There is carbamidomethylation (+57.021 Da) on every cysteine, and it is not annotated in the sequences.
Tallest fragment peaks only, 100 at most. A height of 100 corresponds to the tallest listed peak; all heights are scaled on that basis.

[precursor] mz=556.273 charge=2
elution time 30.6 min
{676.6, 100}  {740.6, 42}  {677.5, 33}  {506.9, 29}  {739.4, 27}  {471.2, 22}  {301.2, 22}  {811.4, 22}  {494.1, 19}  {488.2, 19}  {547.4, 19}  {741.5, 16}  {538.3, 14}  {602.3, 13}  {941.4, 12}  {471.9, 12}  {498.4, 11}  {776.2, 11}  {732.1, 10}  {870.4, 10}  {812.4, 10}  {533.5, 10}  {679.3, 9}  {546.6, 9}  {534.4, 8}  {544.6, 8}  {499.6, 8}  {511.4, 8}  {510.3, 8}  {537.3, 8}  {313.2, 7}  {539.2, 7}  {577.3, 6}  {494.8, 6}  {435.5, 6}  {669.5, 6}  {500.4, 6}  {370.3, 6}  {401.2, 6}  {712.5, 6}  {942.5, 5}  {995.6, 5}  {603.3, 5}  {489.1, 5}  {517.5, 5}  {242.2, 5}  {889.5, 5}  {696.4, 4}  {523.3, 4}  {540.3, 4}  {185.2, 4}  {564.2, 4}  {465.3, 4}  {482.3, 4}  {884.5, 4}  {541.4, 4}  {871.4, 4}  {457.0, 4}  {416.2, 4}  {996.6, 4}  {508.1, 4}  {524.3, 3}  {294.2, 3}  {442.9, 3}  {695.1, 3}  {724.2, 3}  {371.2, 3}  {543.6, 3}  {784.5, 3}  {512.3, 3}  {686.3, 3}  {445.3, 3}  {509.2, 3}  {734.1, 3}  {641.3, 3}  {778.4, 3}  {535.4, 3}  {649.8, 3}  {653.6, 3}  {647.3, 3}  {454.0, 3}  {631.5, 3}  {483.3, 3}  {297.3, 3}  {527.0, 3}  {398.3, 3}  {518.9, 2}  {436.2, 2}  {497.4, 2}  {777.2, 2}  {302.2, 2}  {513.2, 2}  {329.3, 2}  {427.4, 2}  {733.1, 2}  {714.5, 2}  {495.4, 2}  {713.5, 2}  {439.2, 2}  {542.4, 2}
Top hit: VAAMHWDGPK
Estimated confidence: 0.99
Close rivals: none
Modifications: none
Monoisotopic mass: 1110.5280 Da
Bonds covered: 7 of 9
Protein: Galactofuranosyltransferase GlfT2 (glfT2, O53585)
Taxon: Mycobacterium tuberculosis
Precursor neutral mass: 1110.531 Da
Cleavage: one end was not made by the enzyme
Order not shown by the fragments: G8-K10
Annotation: 242.2 is b3; 301.2 is y3; 416.2 is y4; 471.2 is y8(2+); 506.9 is y9(2+); 510.3 is b5; 547.4 is prec-H2O(2+); 602.3 is y5; 603.3 is y5+i; 696.4 is b6; 739.4 is y6; 811.4 is b7; 812.4 is b7+i; 870.4 is y7; 871.4 is y7+i; 941.4 is y8; 942.5 is y8+i

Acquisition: The biological source of the sample is Mycobacterium tuberculosis variant bovis BCG. Recorded for this sample: strain: BCG; material: membrane vesicles; extract: SDS-PAGE in-gel tryptic digest. Peptides were produced with trypsin as the protease. Mass spectrometer used: LTQ Orbitrap Velos Pro. Fragment tolerance: 0.5 m/z.